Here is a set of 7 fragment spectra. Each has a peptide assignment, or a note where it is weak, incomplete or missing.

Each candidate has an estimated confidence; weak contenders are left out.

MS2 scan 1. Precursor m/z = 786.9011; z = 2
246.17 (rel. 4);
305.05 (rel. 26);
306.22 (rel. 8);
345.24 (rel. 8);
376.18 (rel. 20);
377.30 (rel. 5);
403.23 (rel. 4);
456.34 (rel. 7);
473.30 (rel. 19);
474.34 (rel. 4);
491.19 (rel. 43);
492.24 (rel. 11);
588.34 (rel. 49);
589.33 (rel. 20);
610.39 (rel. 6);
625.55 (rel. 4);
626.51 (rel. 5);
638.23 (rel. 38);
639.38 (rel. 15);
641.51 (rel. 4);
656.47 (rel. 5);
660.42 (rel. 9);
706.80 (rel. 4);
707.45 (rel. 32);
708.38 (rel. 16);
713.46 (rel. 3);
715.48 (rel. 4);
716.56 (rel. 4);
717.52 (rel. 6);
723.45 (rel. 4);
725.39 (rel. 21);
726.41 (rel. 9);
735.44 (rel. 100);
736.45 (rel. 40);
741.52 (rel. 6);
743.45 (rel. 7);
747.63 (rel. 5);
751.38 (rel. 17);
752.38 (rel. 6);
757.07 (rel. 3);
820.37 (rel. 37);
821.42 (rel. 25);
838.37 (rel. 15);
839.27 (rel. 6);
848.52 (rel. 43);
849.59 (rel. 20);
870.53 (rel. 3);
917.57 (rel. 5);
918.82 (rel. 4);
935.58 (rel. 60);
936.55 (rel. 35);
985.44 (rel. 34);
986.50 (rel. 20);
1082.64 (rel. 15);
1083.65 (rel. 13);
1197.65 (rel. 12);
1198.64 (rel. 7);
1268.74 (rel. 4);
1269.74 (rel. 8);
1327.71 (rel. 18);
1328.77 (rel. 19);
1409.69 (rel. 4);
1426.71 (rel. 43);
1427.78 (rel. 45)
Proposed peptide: (fo)-YIADFSLFDQVVK, good, 90%
Mass error: +0.3 ppm; Cleavages seen: 11 of 12; Organism: Mus musculus; Stretches of unproven order: Y1-I2
Labelled peaks: y2 246.17 | b2 305.05 | y3 345.24 | b3 376.18 | b3 13C 377.30 | y4-17 456.34 | y4 473.30 | y4 13C 474.34 | b4 491.19 | b4 13C 492.24 | y5 588.34 | y5 13C 589.33 | a5 610.39 | b5 638.23 | b5 13C 639.38 | y6-18 717.52 | b6 725.39 | b6 13C 726.41 | y6 735.44 | y6 13C 736.45 | b7-18 820.37 | b7-18 13C 821.42 | b7 838.37 | b7 13C 839.27 | y7 848.52 | y7 13C 849.59 | y8-18 917.57 | y8 935.58 | y8 13C 936.55 | b8 985.44 | b8 13C 986.50 | y9 1082.64 | y9 13C 1083.65 | y10 1197.65 | y10 13C 1198.64 | y11 1268.74 | b11 1327.71 | b12-17 1409.69 | b12 1426.71 | b12 13C 1427.78

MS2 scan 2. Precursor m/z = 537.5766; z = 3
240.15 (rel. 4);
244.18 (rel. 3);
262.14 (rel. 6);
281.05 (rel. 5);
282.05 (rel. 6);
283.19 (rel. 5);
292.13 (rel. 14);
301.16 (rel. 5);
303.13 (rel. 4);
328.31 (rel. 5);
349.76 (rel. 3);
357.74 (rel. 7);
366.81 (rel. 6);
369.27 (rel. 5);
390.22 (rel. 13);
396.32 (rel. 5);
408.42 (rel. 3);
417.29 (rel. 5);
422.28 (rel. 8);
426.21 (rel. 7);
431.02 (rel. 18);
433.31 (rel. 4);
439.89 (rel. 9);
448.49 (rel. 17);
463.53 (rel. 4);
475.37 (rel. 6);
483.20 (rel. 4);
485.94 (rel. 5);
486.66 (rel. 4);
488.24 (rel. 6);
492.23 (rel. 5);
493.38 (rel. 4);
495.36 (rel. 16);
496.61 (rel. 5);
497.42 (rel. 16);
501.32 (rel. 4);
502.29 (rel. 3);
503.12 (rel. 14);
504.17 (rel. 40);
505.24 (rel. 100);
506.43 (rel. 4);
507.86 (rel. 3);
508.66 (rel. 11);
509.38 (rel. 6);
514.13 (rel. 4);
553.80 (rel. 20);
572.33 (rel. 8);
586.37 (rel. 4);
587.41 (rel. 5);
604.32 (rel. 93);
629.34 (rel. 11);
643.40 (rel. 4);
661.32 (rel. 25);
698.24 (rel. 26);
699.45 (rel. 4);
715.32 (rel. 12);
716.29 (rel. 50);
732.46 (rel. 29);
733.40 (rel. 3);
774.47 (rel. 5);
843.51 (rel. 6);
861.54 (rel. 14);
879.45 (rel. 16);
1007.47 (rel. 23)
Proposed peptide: (cam)-NRDEGSYQVDQSR, tentative, 55%; NRD(cam)EGSYQVDQSR, speculative, 10%; NRDE(cam)GSYQVDQSR, speculative, 5%
These differ only in where the modification sits.
Labelled peaks, assuming the first: y2-18 244.18 | y2 262.14 | b2 328.31 | y6^2 366.81 | y3 390.22 | b3-17 426.21 | y7^2 448.49 | y4-17 488.24 | b8-18^2 495.36 | b8^2 504.17 | y4 505.24 | y4 13C 506.43 | b9^2 553.80 | b4 572.33 | y5-18 586.37 | y5 604.32 | b5 629.34 | b6-18 698.24 | b6 716.29 | y6 732.46 | y6 13C 733.40 | b7 879.45 | b8 1007.47

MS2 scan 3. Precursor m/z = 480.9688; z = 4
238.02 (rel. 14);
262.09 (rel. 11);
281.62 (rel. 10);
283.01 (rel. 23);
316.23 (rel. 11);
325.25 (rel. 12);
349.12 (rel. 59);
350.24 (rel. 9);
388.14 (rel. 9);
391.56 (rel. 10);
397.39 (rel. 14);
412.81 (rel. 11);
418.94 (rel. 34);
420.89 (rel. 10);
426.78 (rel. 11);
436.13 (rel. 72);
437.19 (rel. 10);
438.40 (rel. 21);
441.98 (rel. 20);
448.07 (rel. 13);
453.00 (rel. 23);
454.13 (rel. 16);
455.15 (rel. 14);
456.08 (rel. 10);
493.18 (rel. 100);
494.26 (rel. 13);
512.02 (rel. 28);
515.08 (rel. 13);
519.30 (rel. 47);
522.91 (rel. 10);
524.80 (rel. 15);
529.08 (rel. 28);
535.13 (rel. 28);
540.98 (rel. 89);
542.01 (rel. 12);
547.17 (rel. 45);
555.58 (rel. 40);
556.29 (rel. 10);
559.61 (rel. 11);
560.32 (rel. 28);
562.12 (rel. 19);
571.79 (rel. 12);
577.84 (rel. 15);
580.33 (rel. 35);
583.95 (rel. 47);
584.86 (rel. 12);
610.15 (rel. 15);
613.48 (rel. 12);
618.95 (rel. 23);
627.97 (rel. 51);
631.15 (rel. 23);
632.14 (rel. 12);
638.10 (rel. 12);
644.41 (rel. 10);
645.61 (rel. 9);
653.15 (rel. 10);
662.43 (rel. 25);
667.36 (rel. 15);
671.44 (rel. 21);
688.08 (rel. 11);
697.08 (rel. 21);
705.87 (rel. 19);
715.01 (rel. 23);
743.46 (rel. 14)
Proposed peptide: (fo)-SGQSSRGERHGSSSGSSSR, tentative, 60%; S(fo)GQSSRGERHGSSSGSSSR, speculative, 5%; SGQS(fo)SRGERHGSSSGSSSR, speculative, 5%
These differ only in where the modification sits.
Labelled peaks, assuming the first: y2 262.09 | b3-18 283.01 | b6^2 316.23 | y3 349.12 | y3 13C 350.24 | b4 388.14 | b12^3 418.94 | y4 436.13 | y4 13C 437.19 | y5 493.18 | y5 13C 494.26 | y16^3 540.98 | b10^2 555.58 | y6 580.33 | y17^3 or b11^2 583.95 | b12^2 627.97 | b6 631.15 | b6 13C 632.14 | b13^2 671.44 | b14^2 or y14-18^2 715.01 | b15^2 743.46

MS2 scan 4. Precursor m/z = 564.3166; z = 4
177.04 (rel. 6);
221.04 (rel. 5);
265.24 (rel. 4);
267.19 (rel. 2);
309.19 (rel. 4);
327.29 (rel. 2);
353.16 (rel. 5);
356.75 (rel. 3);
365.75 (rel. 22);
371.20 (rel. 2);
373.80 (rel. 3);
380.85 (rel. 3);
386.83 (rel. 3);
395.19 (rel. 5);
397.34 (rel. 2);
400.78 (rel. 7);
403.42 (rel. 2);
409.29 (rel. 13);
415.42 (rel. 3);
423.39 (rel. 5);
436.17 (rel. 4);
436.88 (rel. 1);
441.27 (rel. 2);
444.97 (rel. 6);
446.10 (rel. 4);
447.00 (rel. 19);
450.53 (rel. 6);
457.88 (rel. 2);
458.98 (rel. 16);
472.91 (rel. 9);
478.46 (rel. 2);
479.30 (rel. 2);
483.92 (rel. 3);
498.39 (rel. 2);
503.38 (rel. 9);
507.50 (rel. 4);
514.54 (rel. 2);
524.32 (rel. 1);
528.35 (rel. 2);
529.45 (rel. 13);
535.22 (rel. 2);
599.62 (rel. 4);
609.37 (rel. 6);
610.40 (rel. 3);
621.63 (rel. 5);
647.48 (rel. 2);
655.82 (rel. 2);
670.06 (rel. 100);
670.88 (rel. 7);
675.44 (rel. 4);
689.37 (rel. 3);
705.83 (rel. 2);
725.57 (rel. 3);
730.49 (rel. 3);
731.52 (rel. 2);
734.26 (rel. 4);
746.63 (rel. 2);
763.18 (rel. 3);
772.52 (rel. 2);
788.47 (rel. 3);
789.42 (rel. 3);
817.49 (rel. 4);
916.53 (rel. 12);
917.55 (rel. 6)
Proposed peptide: KVAAGHE(-h2o)LQPLAIVDQRPSSR, fair, 65%
Labelled peaks: y6^2 365.75 | b5-18 409.29 | y12^3 447.00 | b9^2 458.98 | y8^2 472.91 | b10^2 507.50 | y9^2 529.45 | y12^2 670.06 | b7 675.44 | y6 730.49 | b15^2 763.18 | b8 788.47 | b9 916.53 | b9 13C 917.55

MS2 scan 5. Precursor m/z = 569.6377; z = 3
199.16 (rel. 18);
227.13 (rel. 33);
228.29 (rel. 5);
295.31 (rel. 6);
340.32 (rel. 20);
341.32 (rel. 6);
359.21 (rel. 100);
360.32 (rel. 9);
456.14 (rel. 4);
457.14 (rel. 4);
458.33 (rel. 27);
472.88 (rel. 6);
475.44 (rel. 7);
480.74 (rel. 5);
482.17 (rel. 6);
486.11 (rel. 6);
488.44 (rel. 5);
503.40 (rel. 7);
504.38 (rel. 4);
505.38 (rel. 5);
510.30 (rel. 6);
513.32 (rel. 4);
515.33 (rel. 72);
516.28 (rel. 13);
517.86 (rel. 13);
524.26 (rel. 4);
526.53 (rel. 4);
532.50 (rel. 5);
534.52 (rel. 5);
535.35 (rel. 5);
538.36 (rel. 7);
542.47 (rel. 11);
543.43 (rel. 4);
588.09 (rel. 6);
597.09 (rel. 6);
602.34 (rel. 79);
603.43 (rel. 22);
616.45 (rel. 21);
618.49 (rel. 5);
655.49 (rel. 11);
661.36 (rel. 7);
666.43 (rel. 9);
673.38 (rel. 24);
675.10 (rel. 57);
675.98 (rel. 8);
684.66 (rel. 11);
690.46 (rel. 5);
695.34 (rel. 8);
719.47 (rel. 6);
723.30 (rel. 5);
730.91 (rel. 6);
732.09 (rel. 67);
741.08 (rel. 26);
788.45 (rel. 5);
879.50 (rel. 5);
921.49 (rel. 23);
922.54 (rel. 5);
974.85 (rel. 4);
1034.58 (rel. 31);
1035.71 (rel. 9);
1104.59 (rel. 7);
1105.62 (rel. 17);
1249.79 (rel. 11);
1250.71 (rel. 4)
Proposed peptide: LLIYSASN(deam)LESGVPSR, fair, 65%
Labelled peaks: a2 199.16 | b2 227.13 | b3 340.32 | y3 359.21 | y3 13C 360.32 | y4 458.33 | b4 503.40 | y5 515.33 | y5 13C 516.28 | b11^2 597.09 | y6 602.34 | y6 13C 603.43 | b12-18^2 616.45 | b6 661.36 | b13^2 675.10 | y13^2 684.66 | y14-18^2 732.09 | y14^2 741.08 | y15-18^2 788.45 | b10 1105.62 | b12 1249.79 | b12 13C 1250.71

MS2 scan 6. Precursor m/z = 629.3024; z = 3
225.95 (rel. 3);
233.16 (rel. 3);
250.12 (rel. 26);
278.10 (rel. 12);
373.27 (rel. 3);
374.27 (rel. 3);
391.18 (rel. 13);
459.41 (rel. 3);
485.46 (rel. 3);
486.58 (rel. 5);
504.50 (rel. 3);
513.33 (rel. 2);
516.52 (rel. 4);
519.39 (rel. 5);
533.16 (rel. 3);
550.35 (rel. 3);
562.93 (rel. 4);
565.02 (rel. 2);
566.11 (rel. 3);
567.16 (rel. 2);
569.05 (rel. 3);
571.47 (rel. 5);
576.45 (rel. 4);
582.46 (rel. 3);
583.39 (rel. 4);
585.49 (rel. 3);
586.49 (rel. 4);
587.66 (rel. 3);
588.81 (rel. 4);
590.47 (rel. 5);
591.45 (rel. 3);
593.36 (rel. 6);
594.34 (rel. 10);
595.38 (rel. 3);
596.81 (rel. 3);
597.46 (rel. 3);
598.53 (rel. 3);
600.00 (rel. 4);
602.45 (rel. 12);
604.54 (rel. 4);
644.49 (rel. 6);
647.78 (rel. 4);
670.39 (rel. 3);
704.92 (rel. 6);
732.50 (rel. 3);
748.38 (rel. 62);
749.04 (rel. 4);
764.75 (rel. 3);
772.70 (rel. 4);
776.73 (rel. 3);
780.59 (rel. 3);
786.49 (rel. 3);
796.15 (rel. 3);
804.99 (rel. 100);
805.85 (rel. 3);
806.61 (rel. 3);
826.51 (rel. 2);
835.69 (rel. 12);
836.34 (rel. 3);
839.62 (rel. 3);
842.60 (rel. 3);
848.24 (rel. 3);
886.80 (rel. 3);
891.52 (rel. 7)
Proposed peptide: NYISNSAQSN(deam)GTLMKEK, fair, 75%; NYISNSAQ(deam)SNGTLMKEK, speculative, 15%; NYISN(deam)SAQSNGTLMKEK, speculative, 10%
These differ only in where the modification sits.
Labelled peaks, assuming the first: a2 250.12 | b2 278.10 | b3 391.18 | y14^2 748.38 | y15^2 804.99

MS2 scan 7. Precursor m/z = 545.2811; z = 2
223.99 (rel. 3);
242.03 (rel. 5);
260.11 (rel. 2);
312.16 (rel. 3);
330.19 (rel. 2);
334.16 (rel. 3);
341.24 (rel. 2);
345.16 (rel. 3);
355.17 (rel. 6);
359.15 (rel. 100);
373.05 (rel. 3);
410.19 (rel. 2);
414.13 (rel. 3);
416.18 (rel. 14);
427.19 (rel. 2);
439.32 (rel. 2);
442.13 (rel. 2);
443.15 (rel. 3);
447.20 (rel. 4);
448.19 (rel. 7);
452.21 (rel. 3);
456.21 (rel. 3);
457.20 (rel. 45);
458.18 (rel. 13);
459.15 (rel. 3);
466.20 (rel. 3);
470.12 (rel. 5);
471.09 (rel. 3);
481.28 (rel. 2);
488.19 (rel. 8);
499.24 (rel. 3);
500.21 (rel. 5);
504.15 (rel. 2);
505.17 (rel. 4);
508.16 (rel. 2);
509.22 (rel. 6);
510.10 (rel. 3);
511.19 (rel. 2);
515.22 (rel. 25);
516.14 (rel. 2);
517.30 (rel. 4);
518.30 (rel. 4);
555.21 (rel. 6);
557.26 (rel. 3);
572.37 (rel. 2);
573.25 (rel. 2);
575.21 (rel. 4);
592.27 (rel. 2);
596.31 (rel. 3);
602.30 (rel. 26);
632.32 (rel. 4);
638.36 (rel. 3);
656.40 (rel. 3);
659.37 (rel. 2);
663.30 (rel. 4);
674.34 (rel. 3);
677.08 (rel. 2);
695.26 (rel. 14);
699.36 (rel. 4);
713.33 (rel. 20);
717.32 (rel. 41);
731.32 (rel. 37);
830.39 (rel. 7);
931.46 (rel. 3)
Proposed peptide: ASSLQ(deam)SGVPSR, firm, 98%
Mass error: +1.3 ppm; Cleavages seen: 5 of 10; Stretches of unproven order: A1-S2, S3-L4, V8-R11
Labelled peaks: y3 or b4 359.15 | y9-18^2 457.20 | y4 458.18 | y4 13C 459.15 | b5-18 470.12 | b5 488.19 | y5 515.22 | y5 13C 516.14 | b6-18 557.26 | b6 575.21 | y6 602.30 | b7 632.32 | b8-18 or y7-18 713.33 | y7 731.32 | y9 931.46

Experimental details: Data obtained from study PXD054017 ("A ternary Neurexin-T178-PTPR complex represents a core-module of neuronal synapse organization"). Organisms in this study: Mus musculus and Rattus norvegicus. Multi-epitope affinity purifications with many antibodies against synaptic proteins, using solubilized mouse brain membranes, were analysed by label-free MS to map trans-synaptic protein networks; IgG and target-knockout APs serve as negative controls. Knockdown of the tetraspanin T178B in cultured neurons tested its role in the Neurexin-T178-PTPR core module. The sample: material: brain membrane fraction; treatment: affinity purification with anti-NRX1-3; method: Orbitrap Elite, CID top10. Enzymatic digestion was performed using trypsin. MS2 resolution: low (0.5 m/z tolerance).